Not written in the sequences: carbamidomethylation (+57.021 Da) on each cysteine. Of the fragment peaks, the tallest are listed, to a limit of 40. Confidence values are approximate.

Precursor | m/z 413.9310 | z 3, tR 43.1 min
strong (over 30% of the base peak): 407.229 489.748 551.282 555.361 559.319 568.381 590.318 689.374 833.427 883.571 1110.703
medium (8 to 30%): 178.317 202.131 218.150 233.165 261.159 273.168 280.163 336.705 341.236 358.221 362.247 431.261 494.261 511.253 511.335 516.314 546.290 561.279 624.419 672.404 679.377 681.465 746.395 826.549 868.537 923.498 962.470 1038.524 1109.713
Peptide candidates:
- KNVLIIGAGGVAK (0.85)
- NKVLIIGAGGVAK (0.15)
The peaks leave doubt about the order of one residue pair.
Modified residues: none | Elemental formula: C56H102N16O15 | Precursor error: +0.1 ppm | Explained intensity: 35% | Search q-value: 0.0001 | Stretches of unproven order: K1-I5, G7-A8, G10-V11
Peak assignments for the first candidate: 218.150 (y2), 431.261 (y5), 559.319 (y7), 280.163 (y7^2), 672.404 (y8), 336.705 (y8^2), 202.131 (z2), 358.221 (z4), 568.381 (b5), 681.465 (b6), 341.236 (b6^2), 826.549 (c8), 883.571 (c9), 1110.703 (c12)

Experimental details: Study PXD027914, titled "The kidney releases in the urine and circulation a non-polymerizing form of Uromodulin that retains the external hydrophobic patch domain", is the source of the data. Sample conditions: organism: Homo sapiens; method: Orbitrap Fusion Lumos, trypsin digest, EThcD. Digestion of the proteins employed trypsin. Fragmentation used: EThcD.